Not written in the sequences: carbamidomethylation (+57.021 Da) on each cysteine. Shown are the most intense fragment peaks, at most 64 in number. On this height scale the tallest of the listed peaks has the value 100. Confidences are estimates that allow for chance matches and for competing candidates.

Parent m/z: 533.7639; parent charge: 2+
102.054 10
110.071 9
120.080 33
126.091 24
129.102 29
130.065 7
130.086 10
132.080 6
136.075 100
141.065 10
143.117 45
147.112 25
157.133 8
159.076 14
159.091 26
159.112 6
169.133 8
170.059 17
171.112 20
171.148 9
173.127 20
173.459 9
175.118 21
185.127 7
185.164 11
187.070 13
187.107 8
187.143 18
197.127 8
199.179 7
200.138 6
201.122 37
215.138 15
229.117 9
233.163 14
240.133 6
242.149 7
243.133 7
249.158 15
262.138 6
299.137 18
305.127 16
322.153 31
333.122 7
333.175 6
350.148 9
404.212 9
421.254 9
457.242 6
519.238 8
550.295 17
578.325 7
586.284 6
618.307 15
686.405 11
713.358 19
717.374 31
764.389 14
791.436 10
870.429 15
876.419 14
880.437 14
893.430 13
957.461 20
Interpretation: WYVVDAEGK
Certainty: possible
Alternative assignments: WYVVDAADK [unlikely]
The evidence is split between these peptides.
Precursor neutral mass: 1065.513 Da
Annotated peaks for the first candidate: 147.112 = y1, 333.175 = y3, 404.212 = y4, 519.238 = y5, 618.307 = y6, 717.374 = y7, 880.437 = y8, 350.148 = b2, 129.102 = y1-H2O, 130.086 = y1-NH3, 187.107 = y2-NH3, 322.153 = a2, 102.054 = imm E, 136.075 = imm Y, 159.091 = imm W

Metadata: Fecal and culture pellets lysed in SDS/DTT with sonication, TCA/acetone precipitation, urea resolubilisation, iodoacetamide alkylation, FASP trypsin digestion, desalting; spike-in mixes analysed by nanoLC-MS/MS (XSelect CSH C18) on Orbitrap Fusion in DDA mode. Experimental condition: organism: mouse gut microbiome with Escherichia coli spike-in; material: feces peptides spiked with E. coli peptides; treatment: 13C-labeled E. coli peptide spike-in; dose: 50 atom% 13C. Proteolysis: trypsin. The fragmentation method was HCD, and the measurements were made on Orbitrap Fusion.